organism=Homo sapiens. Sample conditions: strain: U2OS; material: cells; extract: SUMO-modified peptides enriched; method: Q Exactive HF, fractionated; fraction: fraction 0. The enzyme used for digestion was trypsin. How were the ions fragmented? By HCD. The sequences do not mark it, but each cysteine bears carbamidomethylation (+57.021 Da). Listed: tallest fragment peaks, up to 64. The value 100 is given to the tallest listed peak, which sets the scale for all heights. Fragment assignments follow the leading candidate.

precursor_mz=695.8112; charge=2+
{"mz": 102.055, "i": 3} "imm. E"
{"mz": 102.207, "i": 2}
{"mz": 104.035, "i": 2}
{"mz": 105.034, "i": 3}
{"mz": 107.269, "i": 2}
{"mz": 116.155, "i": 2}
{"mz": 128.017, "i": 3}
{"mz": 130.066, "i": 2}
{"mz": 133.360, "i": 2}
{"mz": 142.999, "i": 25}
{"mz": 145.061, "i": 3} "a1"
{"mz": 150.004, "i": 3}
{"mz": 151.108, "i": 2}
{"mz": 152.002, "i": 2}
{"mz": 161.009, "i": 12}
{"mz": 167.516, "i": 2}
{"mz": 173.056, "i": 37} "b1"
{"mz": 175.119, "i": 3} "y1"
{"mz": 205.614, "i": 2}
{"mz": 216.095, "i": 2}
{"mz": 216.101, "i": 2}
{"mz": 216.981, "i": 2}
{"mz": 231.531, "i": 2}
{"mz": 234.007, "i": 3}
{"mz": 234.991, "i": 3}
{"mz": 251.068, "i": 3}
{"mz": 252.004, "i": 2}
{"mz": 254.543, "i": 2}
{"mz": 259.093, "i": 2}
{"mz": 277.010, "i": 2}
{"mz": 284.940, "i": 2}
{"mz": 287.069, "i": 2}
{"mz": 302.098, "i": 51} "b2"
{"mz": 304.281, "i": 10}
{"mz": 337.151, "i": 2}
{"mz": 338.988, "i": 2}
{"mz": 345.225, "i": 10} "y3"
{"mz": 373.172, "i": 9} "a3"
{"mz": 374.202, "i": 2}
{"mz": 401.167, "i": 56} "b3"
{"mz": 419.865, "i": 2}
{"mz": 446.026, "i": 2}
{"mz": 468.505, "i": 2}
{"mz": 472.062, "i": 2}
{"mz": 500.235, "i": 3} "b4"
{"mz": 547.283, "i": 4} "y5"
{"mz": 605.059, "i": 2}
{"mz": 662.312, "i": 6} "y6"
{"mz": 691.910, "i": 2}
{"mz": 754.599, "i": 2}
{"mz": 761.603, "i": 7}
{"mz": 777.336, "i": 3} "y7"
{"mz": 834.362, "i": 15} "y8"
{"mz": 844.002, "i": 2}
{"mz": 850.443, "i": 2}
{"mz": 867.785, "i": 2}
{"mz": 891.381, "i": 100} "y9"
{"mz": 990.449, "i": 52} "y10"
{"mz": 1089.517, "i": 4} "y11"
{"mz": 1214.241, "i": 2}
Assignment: (+43.01)-EEVVGGDDSDGLR (firm, 99%)
Modified residues: carbamylation on the N-terminus; Chemical formula: C54H87N17O26; Monoisotopic mass: 1389.6008 Da; Error: +5.1 ppm; Bond coverage: 10 of 12; From protein: Transcriptional repressor protein YY1 (YY1, P25490)